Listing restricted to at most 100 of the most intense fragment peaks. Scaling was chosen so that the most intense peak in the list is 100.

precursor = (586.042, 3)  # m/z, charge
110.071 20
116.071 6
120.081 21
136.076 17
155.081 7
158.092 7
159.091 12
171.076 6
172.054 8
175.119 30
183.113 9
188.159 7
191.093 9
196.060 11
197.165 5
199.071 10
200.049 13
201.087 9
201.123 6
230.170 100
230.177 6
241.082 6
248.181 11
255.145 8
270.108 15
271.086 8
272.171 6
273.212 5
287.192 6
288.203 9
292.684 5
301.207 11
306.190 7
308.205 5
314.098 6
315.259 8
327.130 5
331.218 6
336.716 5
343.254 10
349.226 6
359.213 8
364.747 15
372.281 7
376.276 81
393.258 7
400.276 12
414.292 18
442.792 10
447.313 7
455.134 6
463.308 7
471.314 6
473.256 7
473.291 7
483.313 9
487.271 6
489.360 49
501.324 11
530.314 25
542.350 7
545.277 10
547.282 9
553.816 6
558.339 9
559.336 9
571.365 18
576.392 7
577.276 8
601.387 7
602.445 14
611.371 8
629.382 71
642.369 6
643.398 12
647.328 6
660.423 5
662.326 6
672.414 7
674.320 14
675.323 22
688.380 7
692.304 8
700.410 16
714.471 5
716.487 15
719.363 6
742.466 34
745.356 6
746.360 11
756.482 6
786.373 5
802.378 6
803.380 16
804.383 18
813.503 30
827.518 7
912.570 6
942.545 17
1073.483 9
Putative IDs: {"GK(+229.16)DLIGVQNLLK(+229.16)": "confident, 99%"}
Calculated monoisotopic mass: 1755.1024 Da | Share of listed intensity explained: 28% | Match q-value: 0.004 | From protein: Spectrin alpha chain, non-erythrocytic 1 (SPTAN1, A0A0B8RZ36) | Protein positions: 813-824 | Organism: Sus scrofa | Measured neutral mass: 1755.104 Da | Order taken from the database: G1-D3
Assigned peaks:
- 230.17: whole tag
- 376.28: y1
- 489.36: y2
- 530.31: b3
- 602.45: y3
- 643.40: b4
- 716.49: y4
- 756.48: b5
- 813.50: b6
- 827.52: y5-NH3
- 912.57: b7

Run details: Origin (species): Sus scrofa domesticus. Sample conditions: material: lung tissue; tmt mix: control and hydrogen sulfide inhalation lung samples; fraction: fraction 4. Peptides were generated by digestion with trypsin. Instrument: Orbitrap Fusion Lumos; fragmentation: HCD.